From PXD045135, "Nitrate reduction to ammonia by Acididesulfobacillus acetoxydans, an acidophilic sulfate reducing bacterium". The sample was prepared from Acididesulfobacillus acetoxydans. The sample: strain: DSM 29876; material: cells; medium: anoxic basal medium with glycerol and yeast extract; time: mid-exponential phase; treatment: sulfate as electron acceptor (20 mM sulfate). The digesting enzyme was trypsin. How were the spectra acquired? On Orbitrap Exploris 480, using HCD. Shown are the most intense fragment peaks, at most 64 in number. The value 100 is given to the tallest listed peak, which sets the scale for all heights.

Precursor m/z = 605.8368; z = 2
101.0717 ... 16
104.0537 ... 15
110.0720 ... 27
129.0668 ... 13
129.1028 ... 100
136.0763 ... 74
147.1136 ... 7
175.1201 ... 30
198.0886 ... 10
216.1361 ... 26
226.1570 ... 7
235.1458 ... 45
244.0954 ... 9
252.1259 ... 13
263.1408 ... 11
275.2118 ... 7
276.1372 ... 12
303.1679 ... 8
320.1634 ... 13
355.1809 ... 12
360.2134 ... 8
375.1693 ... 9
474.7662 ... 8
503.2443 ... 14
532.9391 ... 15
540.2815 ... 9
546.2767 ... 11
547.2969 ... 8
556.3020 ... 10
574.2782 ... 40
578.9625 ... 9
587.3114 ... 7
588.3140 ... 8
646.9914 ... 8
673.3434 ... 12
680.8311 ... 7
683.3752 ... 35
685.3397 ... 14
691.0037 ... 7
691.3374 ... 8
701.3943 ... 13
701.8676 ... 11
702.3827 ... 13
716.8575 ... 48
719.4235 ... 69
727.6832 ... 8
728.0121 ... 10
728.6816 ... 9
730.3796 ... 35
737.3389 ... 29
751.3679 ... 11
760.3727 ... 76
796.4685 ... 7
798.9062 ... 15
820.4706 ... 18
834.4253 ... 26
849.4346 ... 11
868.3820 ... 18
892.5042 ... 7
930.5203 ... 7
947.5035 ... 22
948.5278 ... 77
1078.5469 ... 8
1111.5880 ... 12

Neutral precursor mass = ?
Applying (m/z − 1.00728) × 2 yields 1209.659 Da.

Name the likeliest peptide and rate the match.
VYGATPFATKR
Confidence: 99%

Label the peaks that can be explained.
y1 (175.1201) | y6 (719.4235) | y6^2 (360.2134) | y7 (820.4706) | y9 (948.5278) | y9^2 (474.7662) | y10 (1111.5880) | y10^2 (556.3020) | b2 (263.1408) | b3 (320.1634) | y9-H2O (930.5203) | y10-H2O^2 (547.2969) | a2 (235.1458) | imm(Y) (136.0763)